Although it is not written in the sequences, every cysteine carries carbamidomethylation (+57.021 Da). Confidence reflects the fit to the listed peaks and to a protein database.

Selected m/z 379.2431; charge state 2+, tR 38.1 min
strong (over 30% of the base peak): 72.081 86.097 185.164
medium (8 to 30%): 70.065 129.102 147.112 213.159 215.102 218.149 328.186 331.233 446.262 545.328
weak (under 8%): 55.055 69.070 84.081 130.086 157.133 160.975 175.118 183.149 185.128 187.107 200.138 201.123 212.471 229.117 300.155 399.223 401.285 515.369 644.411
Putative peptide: VIVDLAK [98%]
Modified residues: none
Explained intensity: 92%
Residues the ladder does not order: V1-I2
Annotated peaks: Imm-V at 72.081 | Imm-K-NH3 at 84.081 | Imm-L/I at 86.097 | y_1-H2O at 129.102 | y_1-NH3 at 130.086 | y_1 at 147.112 | int(LA-CO) at 157.133 | int(LA) at 185.128 | a_2 at 185.164 | int(VD-CO) at 187.107 | y_2-H2O at 200.138 | y_2-NH3 at 201.123 | b_2 at 213.159 | int(VD) at 215.102 | y_2 at 218.149 | int(DL) at 229.117 | int(DLA) at 300.155 | int(IVD) at 328.186 | y_3 at 331.233 | int(VDLA) at 399.223 | y_4 at 446.262 | y_5 at 545.328

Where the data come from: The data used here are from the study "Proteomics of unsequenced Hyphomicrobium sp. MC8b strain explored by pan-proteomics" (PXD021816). Species sampled: Hyphomicrobium sp. MC8b. Proteolysis was carried out with trypsin. The mass spectrometer used for acquisition was Q Exactive HF.